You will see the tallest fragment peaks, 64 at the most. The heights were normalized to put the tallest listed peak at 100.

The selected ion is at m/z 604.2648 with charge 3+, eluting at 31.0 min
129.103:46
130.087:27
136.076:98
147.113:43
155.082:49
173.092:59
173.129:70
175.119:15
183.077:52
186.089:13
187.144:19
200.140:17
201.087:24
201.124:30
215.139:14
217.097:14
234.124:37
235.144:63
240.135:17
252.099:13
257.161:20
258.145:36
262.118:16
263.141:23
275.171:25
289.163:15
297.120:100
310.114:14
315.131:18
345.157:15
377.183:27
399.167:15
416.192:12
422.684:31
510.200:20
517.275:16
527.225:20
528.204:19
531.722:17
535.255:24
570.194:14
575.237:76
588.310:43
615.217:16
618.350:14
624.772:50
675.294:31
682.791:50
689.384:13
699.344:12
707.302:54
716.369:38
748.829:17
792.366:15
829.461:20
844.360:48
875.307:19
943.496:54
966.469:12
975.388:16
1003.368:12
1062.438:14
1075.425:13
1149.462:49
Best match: EANFTVSSMHGDMEQK [99%]
Modifications: none
Elemental formula: C74H115N21O28S2
Mass error: +3.5 ppm
Matched intensity: 55%
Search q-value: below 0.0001
Stretches of unproven order: E1-A2, S8-M9, G11-D12, M13-E14
Annotation:
129.103:46 y_1-H2O
130.087:27 y_1-NH3
136.076:98 none
147.113:43 y_1
155.082:49 none
173.092:59 a_2
173.129:70 TV-CO internal
175.119:15 none
183.077:52 b_2-H2O
186.089:13 AN internal
187.144:19 none
200.140:17 none
201.087:24 b_2
201.124:30 TV internal
215.139:14 none
217.097:14 none
234.124:37 NF-CO internal
235.144:63 none
240.135:17 none
252.099:13 none
257.161:20 y_2-H2O
258.145:36 y_2-NH3
262.118:16 NF internal
263.141:23 none
275.171:25 y_2
289.163:15 none
297.120:100 b_3-H2O
310.114:14 HGD internal
315.131:18 b_3
345.157:15 none
377.183:27 none
399.167:15 none
416.192:12 none
422.684:31 y_7²⁺
510.200:20 none
517.275:16 none
527.225:20 none
528.204:19 none
531.722:17 y_9²⁺
535.255:24 y_4
570.194:14 none
575.237:76 y_10²⁺
588.310:43 none
615.217:16 none
618.350:14 none
624.772:50 y_11²⁺
675.294:31 y_12²⁺
682.791:50 none
689.384:13 none
699.344:12 none
707.302:54 y_6
716.369:38 none
748.829:17 y_13²⁺
792.366:15 none
829.461:20 none
844.360:48 y_7
875.307:19 none
943.496:54 none
966.469:12 none
975.388:16 none
1003.368:12 none
1062.438:14 y_9
1075.425:13 none
1149.462:49 y_10

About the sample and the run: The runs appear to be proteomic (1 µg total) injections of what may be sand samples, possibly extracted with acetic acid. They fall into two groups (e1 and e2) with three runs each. The proteins underwent trypsin digestion. The fragments were produced by HCD.